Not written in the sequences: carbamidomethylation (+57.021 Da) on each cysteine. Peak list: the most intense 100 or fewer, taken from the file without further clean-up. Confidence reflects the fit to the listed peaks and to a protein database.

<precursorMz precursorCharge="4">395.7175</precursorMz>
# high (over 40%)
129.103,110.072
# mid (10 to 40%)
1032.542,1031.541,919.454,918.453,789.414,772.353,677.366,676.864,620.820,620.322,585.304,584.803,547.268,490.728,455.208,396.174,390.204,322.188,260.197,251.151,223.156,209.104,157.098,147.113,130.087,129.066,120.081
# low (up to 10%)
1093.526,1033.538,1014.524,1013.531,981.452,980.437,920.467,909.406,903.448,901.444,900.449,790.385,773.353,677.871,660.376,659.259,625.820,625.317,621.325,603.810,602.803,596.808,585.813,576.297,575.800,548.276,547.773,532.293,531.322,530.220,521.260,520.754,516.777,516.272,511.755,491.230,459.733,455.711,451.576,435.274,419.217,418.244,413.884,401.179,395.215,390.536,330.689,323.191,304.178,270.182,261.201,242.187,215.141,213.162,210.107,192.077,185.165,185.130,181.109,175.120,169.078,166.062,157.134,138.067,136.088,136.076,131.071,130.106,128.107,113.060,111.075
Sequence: AGVLAHLEEERDLK
Conf.: confident
Elemental formula: C68H114N20O23
Calculated mass: 1578.8366 Da
Intensity explained: 73%
Cleavages seen: 11 of 13
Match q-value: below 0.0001
Labelled peaks: 129.103 [y1-H2O], 110.072 [immonium H], 1031.541 [y8], 584.803 [y9++], 260.197 [y2], 147.113 [y1], 209.104 [int. AH], 918.453 [y7], 322.188 [int. LAH], 585.304 [y9++ isotope], 1032.542 [y8 isotope], 620.322 [y10++], 676.864 [y11++], 130.087 [y1-NH3], 129.066 [b2], 677.366 [y11++ isotope], 157.098 [int. GV], 919.454 [y7 isotope], 251.151 [int. HL], 789.414 [y6], 620.820 [y10++ isotope], 390.204 [y9+++], 223.156 [int. HL-CO], 185.165 [int. VL-CO], 516.272 [y8++], 390.536 [y9+++ isotope], 270.182 [int. GVL], 181.109 [int. AH-CO], 677.871 [y11++ 2nd isotope], 157.134 [int. LA-CO], 900.449 [y7-H2O], 451.576 [y11+++], 130.106 [y1-H2O isotope], 621.325 [y10++ 2nd isotope], 1033.538 [y8 2nd isotope], 516.777 [y8++ isotope], 210.107 [int. AH isotope], 575.800 [y9-H2O++], 323.191 [int. LAH isotope], 261.201 [y2 isotope], 242.187 [y2-H2O], 576.297 [y9-H2O++ isotope], 531.322 [y4], 213.162 [int. VL], 901.444 [y7-H2O isotope], 413.884 [y10+++], 459.733 [y7++], 401.179 [int. ERD], 435.274 [int. LAHL], 330.689 [y5++], 185.130 [int. LA], 530.220 [int. EERD], 111.075 [immonium H isotope], 1013.531 [y8-H2O]

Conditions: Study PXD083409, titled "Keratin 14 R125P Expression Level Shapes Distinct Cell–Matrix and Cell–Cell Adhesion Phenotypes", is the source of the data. The origin of the sample is Homo sapiens. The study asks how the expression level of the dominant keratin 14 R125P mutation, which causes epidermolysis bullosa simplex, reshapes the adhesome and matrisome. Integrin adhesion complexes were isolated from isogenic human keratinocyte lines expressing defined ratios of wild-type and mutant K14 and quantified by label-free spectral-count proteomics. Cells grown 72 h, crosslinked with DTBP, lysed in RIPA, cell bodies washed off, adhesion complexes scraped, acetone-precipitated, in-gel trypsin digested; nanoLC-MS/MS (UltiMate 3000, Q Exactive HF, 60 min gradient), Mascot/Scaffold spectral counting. Sample details: material: integrin adhesion complexes from keratinocytes; time: 72 h culture; extract: DTBP-crosslinked integrin adhesion complex isolation, in-gel trypsin digestion. Protease: trypsin. The instrument was Q Exactive HF.